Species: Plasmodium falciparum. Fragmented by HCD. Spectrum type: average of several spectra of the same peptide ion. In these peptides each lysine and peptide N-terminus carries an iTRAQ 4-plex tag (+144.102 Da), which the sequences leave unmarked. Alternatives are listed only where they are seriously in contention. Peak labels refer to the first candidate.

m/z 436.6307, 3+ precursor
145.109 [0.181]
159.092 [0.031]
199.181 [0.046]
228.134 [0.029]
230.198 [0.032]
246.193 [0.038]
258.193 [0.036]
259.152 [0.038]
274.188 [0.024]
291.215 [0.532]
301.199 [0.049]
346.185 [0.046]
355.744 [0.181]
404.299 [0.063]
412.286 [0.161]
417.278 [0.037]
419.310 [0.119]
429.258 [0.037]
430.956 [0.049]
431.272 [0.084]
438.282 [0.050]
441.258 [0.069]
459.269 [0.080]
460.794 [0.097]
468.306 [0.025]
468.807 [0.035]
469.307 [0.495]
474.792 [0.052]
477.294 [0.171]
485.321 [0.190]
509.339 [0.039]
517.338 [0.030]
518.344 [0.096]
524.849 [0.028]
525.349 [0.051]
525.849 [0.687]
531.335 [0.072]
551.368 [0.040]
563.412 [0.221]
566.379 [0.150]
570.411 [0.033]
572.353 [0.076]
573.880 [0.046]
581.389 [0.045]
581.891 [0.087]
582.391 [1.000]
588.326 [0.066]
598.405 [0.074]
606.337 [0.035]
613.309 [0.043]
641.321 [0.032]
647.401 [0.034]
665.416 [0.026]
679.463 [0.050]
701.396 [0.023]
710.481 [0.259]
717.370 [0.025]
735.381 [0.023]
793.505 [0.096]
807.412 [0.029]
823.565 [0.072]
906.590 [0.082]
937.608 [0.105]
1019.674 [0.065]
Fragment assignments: 145.109 = intact tag, 228.134 = internal-IN, 230.198 = a1, 258.193 = b1, 274.188 = y1-NH3, 291.215 = y1, 355.744 = y3 2+, 412.286 = y4 2+, 430.956 = parent-NH3 3+, 460.794 = y5-NH3 2+, 469.307 = y5 2+, 485.321 = b3, 509.339 = b6 2+, 517.338 = y6-NH3 2+, 525.849 = y6 2+, 563.412 = y2, 570.411 = a4, 598.405 = b4, 647.401 = internal-NIFK, 710.481 = y3, 823.565 = y4, 937.608 = y5
Candidates, best first:
* LINIFKK (99%)
Modified residues: only the fixed ones
Chemical formula: C55[13C]9H110N13[15N]3O12
Explained intensity: 51%
Backbone bonds with an ion: 6 of 6
Order taken from the database: none